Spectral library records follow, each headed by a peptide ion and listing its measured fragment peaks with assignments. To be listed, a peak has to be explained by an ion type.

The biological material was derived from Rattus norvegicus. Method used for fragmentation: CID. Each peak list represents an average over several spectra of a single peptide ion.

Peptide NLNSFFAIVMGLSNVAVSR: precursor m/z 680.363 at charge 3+
200.133|0.29 "a2",228.133|0.30 "b2",361.233|0.47 "y3",432.267|0.64 "y4",531.333|0.30 "y5",645.367|0.58 "y6",732.400|1.00 "y7",777.367|0.34 "b7-NH3"
794.400|0.31 "b7",845.467|0.38 "y8",890.433|0.31 "b8-NH3",902.500|1.00 "y9",907.467|0.40 "b8",989.500|0.20 "b9-NH3",1006.533|0.37 "b9",1033.567|0.66 "y10"
1132.600|0.36 "y11",1194.600|0.21 "b11"
Conf.: very high

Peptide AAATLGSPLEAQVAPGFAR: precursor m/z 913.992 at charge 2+
410.233|0.19 "b5-H2O",467.267|0.18 "b6-H2O",485.267|0.17 "b6",547.300|0.83 "y5",554.300|0.36 "b7-H2O",572.300|0.37 "b7",618.333|0.63 "y6",717.400|0.31 "y7"
845.467|0.34 "y8",916.500|0.58 "y9",1045.533|0.30 "y10",1209.633|0.29 "b13",1255.667|1.00 "y12",1280.667|0.42 "b14",1342.700|0.38 "y13",1381.733|0.21 "y14-H2O"
1399.733|0.75 "y14"
Conf.: very high